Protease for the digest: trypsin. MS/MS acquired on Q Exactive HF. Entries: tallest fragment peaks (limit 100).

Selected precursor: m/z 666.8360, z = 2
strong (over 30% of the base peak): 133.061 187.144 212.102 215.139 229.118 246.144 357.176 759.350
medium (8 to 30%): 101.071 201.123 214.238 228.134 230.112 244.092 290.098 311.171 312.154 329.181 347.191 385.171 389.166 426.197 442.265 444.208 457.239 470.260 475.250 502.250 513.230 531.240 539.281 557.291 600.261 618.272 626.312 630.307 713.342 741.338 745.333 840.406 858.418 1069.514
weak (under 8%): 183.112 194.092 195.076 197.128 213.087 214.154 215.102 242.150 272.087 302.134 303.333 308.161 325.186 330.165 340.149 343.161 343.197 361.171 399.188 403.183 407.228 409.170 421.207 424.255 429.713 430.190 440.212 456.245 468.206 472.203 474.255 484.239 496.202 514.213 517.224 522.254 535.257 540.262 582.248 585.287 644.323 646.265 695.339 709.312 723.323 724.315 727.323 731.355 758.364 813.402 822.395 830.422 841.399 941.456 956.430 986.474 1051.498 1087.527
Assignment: IDQLSSDVQTLN
Estimated probability: 99%
Formula: C55H93N15O23; Calculated mass: 1331.6569 Da; Share of listed intensity explained: 74%; Cleavages seen: 10 of 11; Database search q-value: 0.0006; Measured neutral mass: 1331.657 Da; Cleavage: one end was not made by the enzyme; Order taken from the database: I1-D2
Peak identities: y1 133.061; y2 246.144; y3 347.191; y4 475.250; b2 229.118; b3 357.176; b4 470.260; b5 557.291; b6 644.323; b7 759.350; b8 858.418; b9 986.474; b10 1087.527; y2-18 228.134; y3-17 330.165; y4-18 457.239; y7-18 758.364; b3-17 340.149; b5-18 539.281; b5-17 540.262; b6-18 626.312; b7-18 741.338; b8-18 840.406; b8-17 841.399; b10-18 1069.514; a2 201.123; a3 329.181; a4 442.265; a7 731.355; a8 830.422; TL-28 internal 187.144; TL-18 internal 197.128; QT-18 internal 212.102; QL-28 internal 214.154; DV internal 215.102; TL internal 215.139; QT internal 230.112; QL internal 242.150; DQ internal 244.092; SSD-18 internal 272.087; SSD internal 290.098; SDV internal 302.134; QTL-18 internal 325.186; DVQ internal 343.161; QTL internal 343.197; SSDV internal 389.166; LSSD internal 403.183; SDVQ internal 430.190; DQLS internal 444.208; imm Q 101.071